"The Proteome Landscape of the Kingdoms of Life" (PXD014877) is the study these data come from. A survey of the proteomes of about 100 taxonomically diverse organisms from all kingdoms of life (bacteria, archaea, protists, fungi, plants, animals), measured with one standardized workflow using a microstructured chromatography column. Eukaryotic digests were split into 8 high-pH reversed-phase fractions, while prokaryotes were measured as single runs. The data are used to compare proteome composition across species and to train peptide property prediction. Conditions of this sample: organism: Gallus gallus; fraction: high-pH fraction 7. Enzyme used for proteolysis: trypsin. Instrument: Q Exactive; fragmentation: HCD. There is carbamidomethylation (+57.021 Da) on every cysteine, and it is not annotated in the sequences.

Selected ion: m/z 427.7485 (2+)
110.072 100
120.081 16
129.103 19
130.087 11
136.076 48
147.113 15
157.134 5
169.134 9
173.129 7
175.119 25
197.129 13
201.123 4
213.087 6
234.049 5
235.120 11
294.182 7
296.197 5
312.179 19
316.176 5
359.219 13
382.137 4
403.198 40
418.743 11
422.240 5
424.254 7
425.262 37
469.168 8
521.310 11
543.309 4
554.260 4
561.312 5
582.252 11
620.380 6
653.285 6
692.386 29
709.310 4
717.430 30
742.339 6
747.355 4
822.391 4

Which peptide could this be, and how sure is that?
HPVVQFK
Assignment confidence: firm, 99%
Alternative assignments: -

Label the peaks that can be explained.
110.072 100 immonium H
120.081 16 immonium F
129.103 19 y1-H2O+
130.087 11 y1-NH3+
136.076 48 ?
147.113 15 y1+
157.134 5 ?
169.134 9 int PV-CO
173.129 7 ?
175.119 25 ?
197.129 13 int PV
201.123 4 ?
213.087 6 ?
234.049 5 ?
235.120 11 b2+
294.182 7 y2+
296.197 5 int PVV
312.179 19 ?
316.176 5 b3-H2O+
359.219 13 y6++
382.137 4 ?
403.198 40 ?
418.743 11 precursor-H2O++
422.240 5 y3+
424.254 7 int PVVQ
425.262 37 ?
469.168 8 ?
521.310 11 y4+
543.309 4 b5-H2O+
554.260 4 ?
561.312 5 b5+
582.252 11 ?
620.380 6 y5+
653.285 6 ?
692.386 29 ?
709.310 4 ?
717.430 30 y6+
742.339 6 ?
747.355 4 ?
822.391 4 ?

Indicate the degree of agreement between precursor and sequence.
The m/z calculates to 427.7478, so the error is +1.7 ppm.

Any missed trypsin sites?
Zero.

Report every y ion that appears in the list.
y1, y2, y3, y4, y5 and y6.